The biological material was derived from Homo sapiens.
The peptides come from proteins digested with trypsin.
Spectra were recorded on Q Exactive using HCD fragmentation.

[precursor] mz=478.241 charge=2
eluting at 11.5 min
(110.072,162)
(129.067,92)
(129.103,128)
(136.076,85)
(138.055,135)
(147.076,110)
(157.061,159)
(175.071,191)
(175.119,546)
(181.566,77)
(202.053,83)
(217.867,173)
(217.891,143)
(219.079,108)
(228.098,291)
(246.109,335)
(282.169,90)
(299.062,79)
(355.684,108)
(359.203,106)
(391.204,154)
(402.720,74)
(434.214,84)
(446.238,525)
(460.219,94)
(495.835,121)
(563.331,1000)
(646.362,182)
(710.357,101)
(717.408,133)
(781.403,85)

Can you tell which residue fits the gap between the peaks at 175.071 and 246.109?
Gap: 71.038 | Match: alanine (A) | Residue mass: 71.037

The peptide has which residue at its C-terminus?
R (arginine).

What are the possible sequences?
SSAM[Oxidation]PYKR (0.95)

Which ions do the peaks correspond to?
175.119 [y(1)] | 563.331 [y(4)] | 282.169 [y(4)^2+] | 710.357 [y(5)] | 355.684 [y(5)^2+] | 781.403 [y(6)] | 391.204 [y(6)^2+] | 175.071 [b(2)] | 246.109 [b(3)] | 717.408 [y(6)-64] | 359.203 [y(6)-64^2+] | 157.061 [b(2)-18] | 228.098 [b(3)-18] | 147.076 [a(2)] | 446.238 [p-64^2+] | 219.079 [AM[Oxidation] internal] | 136.076 [Imm-Y]

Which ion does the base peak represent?
The signal at m/z 563.331 corresponds to y(4), namely the last 4 residues (PYKR), charge 1+.

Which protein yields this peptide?
Adenylosuccinate lyase (ADSL, P30566), residues 289 to 296.